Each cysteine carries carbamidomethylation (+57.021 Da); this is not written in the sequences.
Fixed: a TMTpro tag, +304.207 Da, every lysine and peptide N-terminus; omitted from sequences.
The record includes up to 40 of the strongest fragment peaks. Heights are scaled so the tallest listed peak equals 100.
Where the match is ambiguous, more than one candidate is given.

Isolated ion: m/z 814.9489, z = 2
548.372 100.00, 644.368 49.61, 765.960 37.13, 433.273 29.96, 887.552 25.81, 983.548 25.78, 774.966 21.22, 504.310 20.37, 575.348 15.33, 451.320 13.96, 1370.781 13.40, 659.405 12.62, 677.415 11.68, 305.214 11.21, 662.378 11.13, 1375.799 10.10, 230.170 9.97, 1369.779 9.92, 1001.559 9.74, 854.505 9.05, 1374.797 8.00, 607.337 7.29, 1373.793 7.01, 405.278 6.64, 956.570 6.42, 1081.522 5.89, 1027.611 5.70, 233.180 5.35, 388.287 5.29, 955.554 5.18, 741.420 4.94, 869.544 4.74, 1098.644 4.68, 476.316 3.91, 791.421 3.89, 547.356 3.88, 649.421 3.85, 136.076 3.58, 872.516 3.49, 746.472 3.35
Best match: QAAS(+79.97)PLEPK [0.99]
Calculated mass: 1627.8832 Da
Matched intensity: 74%
Protein: Nuclear mitotic apparatus protein 1 (NUMA1, Q14980)
Location: 268-276
Protein's organism: Homo sapiens
Neutral mass: 1627.883 Da
Order not shown by the fragments: P5-L6
Peaks accounted for: 305.214 = whole tag, 405.278 = a1, 433.273 = b1, 451.320 = y1, 476.316 = a2, 504.310 = b2, 547.356 = a3, 548.372 = y2, 575.348 = b3, 644.368 = b4-H3PO4, 659.405 = y3-H2O, 677.415 = y3, 741.420 = b5-H3PO4, 765.960 = prec-H3PO4(2+), 854.505 = b6-H3PO4, 869.544 = y5-H2O, 887.552 = y5, 956.570 = y6-H3PO4, 983.548 = b7-H3PO4, 1027.611 = y7-H3PO4, 1081.522 = b7, 1098.644 = y8-H3PO4

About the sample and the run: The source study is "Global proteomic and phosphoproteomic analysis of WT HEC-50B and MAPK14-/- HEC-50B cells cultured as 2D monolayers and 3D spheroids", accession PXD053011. Origin (species): Homo sapiens. Recorded for this sample: strain: HEC-50B; material: cells; time: 12 days culture; extract: phosphopeptides (Fe-NTA enrichment); mixed conditions: wild type and MAPK14 knockout, 2D monolayer and 3D spheroid; fraction: 2. Protease for the digest: trypsin. Measured on Orbitrap Exploris 480 (HCD).